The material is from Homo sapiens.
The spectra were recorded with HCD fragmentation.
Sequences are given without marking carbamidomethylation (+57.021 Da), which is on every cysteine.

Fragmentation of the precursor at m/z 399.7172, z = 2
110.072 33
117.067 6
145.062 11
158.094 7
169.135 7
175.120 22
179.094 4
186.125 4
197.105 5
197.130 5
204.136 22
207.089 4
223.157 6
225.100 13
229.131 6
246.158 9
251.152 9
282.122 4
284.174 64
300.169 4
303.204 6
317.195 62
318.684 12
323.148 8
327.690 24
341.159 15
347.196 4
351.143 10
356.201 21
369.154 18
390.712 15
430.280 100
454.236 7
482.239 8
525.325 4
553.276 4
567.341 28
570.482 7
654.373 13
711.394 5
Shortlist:
1. SGSHLAAR, confident
Modified residues: none; Error: +6.8 ppm; Bond coverage: 7 of 7; Organism: Homo sapiens; Measured neutral mass: 797.420 Da
Assignments:
* 110.072 = Imm-H
* 117.067 = a2
* 145.062 = b2
* 158.094 = y1-17
* 175.120 = y1
* 197.105 = int. SH-28
* 207.089 = int. SH-18
* 223.157 = int. HL-28
* 225.100 = int. SH
* 229.131 = y2-17
* 246.158 = y2
* 251.152 = int. HL
* 282.122 = int. GSH
* 284.174 = y5^2
* 300.169 = y3-17
* 317.195 = y3
* 318.684 = y6-18^2
* 327.690 = y6^2
* 341.159 = a4
* 347.196 = y7-18^2
* 351.143 = b4-18
* 356.201 = y7^2
* 369.154 = b4
* 390.712 = prec-18^2
* 430.280 = y4
* 482.239 = b5
* 553.276 = b6
* 567.341 = y5
* 654.373 = y6
* 711.394 = y7